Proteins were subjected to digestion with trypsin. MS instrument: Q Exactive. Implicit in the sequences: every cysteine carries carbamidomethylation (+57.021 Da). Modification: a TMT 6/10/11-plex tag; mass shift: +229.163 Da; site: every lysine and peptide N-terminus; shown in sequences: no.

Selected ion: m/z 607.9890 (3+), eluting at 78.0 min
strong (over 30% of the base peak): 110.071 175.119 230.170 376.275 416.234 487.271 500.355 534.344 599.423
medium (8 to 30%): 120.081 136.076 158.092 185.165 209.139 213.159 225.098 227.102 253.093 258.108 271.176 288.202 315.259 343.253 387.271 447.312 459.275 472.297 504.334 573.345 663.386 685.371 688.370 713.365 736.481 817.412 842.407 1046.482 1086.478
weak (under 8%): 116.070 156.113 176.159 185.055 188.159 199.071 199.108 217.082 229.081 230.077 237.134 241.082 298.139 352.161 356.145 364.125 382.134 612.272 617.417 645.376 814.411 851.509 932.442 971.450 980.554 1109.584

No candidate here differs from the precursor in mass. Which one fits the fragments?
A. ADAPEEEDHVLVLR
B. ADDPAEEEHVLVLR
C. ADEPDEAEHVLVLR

Select A (ADAPEEEDHVLVLR).

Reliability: 99%
Explained peaks:
110.071 → Imm-H
158.092 → y1-NH3
175.119 → y1
185.165 → internal VL-CO
199.108 → internal PE-CO
209.139 → internal HV-CO
213.159 → internal VL
225.098 → internal DH-CO
227.102 → internal PE
230.170 → whole tag
237.134 → internal HV
253.093 → internal DH
271.176 → y2-NH3
288.202 → y2
298.139 → internal APE
352.161 → internal DHV
356.145 → internal PEE
364.125 → internal EDH-H2O
382.134 → internal EDH
387.271 → y3
416.234 → b2
459.275 → a3
487.271 → b3
500.355 → y4
599.423 → y5
612.272 → b9^2
685.371 → a5
713.365 → b5
736.481 → y6
814.411 → a6
842.407 → b6
851.509 → y7
971.450 → b7
980.554 → y8
1086.478 → b8
1109.584 → y9